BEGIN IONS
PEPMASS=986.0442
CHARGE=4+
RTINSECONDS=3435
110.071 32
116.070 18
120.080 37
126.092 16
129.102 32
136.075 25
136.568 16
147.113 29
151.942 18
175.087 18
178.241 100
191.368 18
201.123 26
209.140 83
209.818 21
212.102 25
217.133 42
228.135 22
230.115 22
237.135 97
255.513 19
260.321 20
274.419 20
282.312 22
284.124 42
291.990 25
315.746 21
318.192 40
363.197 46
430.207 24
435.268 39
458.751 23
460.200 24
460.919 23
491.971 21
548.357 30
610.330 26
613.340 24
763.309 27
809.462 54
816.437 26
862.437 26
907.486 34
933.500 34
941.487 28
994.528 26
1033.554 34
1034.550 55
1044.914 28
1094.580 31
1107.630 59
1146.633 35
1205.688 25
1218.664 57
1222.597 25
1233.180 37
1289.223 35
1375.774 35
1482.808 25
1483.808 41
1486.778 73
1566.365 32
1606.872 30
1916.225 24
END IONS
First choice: HVVVIFNPADVTALTALIHSGLK[Carboxymethyl]PNQLTSLAALDSTR
Assignment confidence: 0.35
Identified fragments: {"imm. H": 110.071, "imm. F": 120.080, "a2": 209.140, "b2": 237.135, "internal PAD": 284.124, "b3-H2O": 318.192, "y3": 363.197, "internal FNPA": 430.207, "b4": 435.268, "b5": 548.357, "b7": 809.462, "b16-NH3++": 816.437, "y9": 933.500, "y10": 1034.550, "y30+++": 1044.914, "y23++": 1233.180, "y26++": 1375.774, "y28++": 1482.808, "y14": 1486.778}

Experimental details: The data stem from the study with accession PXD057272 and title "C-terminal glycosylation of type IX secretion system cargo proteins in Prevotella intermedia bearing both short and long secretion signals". The sample was sourced from Prevotella intermedia ATCC 25611 = DSM 20706. Sample conditions: strain: ATCC 25611; medium: brain-heart infusion and tryptic soy broth with hemin, vitamin K and cysteine; time: 24 h growth. Protease for the digest: trypsin. Tandem mass spectra were obtained on Orbitrap Fusion Lumos.